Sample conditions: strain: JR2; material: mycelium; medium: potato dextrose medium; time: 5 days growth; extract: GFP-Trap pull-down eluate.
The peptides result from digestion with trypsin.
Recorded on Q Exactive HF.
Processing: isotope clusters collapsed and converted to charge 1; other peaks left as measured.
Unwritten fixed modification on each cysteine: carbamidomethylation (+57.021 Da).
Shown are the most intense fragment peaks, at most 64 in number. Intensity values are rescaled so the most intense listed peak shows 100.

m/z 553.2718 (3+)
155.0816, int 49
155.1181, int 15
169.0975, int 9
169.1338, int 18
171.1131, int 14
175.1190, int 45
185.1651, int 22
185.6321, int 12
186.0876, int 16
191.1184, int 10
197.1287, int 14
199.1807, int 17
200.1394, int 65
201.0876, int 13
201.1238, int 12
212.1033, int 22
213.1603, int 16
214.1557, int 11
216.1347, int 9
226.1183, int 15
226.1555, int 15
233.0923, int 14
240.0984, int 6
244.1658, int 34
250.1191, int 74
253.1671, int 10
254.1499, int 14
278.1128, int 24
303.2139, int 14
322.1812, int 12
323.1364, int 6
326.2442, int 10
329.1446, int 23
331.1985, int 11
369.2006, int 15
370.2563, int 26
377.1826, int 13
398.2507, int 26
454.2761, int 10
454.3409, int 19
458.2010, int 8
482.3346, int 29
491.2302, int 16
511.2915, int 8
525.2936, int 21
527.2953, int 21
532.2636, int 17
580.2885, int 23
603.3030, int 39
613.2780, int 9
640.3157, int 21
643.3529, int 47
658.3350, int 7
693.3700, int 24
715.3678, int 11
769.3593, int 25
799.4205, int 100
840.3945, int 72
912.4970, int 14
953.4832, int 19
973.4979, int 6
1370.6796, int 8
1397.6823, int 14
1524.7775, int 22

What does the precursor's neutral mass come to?
Applying (m/z − 1.00728) × 3 yields 1656.794 Da.

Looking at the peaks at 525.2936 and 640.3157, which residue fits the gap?
Measured gap 115.0221 versus residue mass 115.0269: a match to aspartate (D).

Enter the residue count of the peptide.
The peptide has 14 residues.

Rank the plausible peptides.
NYVAEQIAEDVNHR (prob. 0.99)

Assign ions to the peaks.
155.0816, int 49 [?]
155.1181, int 15 [?]
169.0975, int 9 [?]
169.1338, int 18 [?]
171.1131, int 14 [?]
175.1190, int 45 [y1]
185.1651, int 22 [?]
185.6321, int 12 [?]
186.0876, int 16 [?]
191.1184, int 10 [?]
197.1287, int 14 [?]
199.1807, int 17 [?]
200.1394, int 65 [?]
201.0876, int 13 [?]
201.1238, int 12 [?]
212.1033, int 22 [?]
213.1603, int 16 [?]
214.1557, int 11 [?]
216.1347, int 9 [?]
226.1183, int 15 [?]
226.1555, int 15 [?]
233.0923, int 14 [?]
240.0984, int 6 [?]
244.1658, int 34 [?]
250.1191, int 74 [a2]
253.1671, int 10 [?]
254.1499, int 14 [?]
278.1128, int 24 [b2]
303.2139, int 14 [?]
322.1812, int 12 [?]
323.1364, int 6 [?]
326.2442, int 10 [?]
329.1446, int 23 [int. AEQ]
331.1985, int 11 [?]
369.2006, int 15 [?]
370.2563, int 26 [?]
377.1826, int 13 [b3]
398.2507, int 26 [?]
454.2761, int 10 [?]
454.3409, int 19 [?]
458.2010, int 8 [?]
482.3346, int 29 [?]
491.2302, int 16 [?]
511.2915, int 8 [?]
525.2936, int 21 [y4]
527.2953, int 21 [?]
532.2636, int 17 [y9-H2O²⁺]
580.2885, int 23 [?]
603.3030, int 39 [?]
613.2780, int 9 [?]
640.3157, int 21 [y5]
643.3529, int 47 [?]
658.3350, int 7 [?]
693.3700, int 24 [?]
715.3678, int 11 [?]
769.3593, int 25 [y6]
799.4205, int 100 [?]
840.3945, int 72 [y7]
912.4970, int 14 [?]
953.4832, int 19 [y8]
973.4979, int 6 [?]
1370.6796, int 8 [?]
1397.6823, int 14 [?]
1524.7775, int 22 [?]